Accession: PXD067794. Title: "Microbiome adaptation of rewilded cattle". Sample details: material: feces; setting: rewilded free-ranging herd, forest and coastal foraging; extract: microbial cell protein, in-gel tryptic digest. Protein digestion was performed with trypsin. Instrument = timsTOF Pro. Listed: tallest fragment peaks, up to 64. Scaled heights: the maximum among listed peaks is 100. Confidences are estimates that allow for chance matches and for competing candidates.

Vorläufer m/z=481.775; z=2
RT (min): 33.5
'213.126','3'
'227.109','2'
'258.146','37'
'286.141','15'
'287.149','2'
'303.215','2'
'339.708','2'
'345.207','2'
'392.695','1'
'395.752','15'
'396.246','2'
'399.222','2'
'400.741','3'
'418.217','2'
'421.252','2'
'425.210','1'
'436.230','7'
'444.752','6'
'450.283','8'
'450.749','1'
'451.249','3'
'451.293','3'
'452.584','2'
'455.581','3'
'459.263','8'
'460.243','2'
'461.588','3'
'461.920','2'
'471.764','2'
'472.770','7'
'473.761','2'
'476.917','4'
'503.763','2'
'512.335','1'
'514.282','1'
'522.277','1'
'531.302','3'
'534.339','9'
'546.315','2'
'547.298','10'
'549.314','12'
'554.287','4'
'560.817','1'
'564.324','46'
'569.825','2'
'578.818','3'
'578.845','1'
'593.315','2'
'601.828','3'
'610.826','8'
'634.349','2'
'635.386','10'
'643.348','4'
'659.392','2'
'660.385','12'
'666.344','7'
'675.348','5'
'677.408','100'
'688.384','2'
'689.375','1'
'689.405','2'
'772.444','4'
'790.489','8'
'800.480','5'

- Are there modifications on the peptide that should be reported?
  Negative.

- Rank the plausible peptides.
  1. GDLLNFRK	0.99

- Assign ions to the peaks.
  258.146  a3
286.141  b3
303.215  y2
395.752  y6^2
399.222  b4
418.217  int NFR
444.752  y7-NH3^2
450.283  y3
472.770  prec-H2O^2
531.302  int LNFR
546.315  y4-H2O
547.298  y4-NH3
564.324  y4
660.385  y5-NH3
677.408  y5
790.489  y6

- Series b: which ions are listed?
  b3 and b4.

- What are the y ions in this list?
  y2, y3, y4, y5 and y6.